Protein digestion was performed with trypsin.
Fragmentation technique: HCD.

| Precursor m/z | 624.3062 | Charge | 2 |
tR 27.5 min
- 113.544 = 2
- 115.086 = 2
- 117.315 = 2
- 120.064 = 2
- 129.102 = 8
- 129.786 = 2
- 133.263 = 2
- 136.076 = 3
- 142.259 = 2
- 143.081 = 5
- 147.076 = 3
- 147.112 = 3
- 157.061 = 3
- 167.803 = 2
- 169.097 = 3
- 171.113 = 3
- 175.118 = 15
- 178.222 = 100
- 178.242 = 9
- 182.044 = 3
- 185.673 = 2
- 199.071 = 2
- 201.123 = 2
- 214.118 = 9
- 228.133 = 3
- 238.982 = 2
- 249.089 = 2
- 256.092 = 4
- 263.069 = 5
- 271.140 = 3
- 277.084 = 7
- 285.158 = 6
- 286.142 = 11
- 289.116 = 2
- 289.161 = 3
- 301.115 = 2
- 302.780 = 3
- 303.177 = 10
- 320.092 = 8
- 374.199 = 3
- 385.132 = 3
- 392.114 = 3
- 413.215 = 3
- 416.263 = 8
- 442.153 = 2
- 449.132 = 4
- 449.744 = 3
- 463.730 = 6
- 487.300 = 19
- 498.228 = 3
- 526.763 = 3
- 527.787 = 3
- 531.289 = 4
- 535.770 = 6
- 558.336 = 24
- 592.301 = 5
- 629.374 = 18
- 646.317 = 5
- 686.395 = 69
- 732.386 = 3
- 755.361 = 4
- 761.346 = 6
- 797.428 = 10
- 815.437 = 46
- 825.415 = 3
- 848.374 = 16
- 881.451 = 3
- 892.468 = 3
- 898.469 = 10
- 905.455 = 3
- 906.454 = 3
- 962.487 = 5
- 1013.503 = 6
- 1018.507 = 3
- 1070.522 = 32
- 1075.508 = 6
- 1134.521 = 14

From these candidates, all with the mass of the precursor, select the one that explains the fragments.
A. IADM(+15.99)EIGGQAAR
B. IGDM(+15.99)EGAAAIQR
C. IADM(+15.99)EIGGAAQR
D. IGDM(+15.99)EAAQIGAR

Choice B, IGDM(+15.99)EGAAAIQR.

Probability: 99%
Marked peaks:
- y7, 686.395
- y8, 815.437
- y11-CH4SO, 1070.522
- y5, 558.336
- y4, 487.300
- y6, 629.374
- y1, 175.118
- y11, 1134.521
- b3, 286.142
- y9-CH4SO, 898.469
- y2, 303.177
- y8-H2O, 797.428
- internal-AAA, 214.118
- internal-GDM(+15.99), 320.092
- y3, 416.263
- internal-M(+15.99)E, 277.084
- y10-CH4SO, 1013.503
- internal-AA, 143.081
- internal-DM(+15.99), 263.069
- internal-GDM(+15.99)E, 449.132
- b2, 171.113
- internal-DM(+15.99)E, 392.114
- internal-GAAA, 271.140
- internal-M(+15.99)E-CO, 249.089
- internal-AA-CO, 115.086
Likely also present: SSGGLSDDEINR (2+), giving b4 289.116, y2 289.161, y4 531.289, y5 646.317, y6 761.346, y7 848.374, y10 1075.508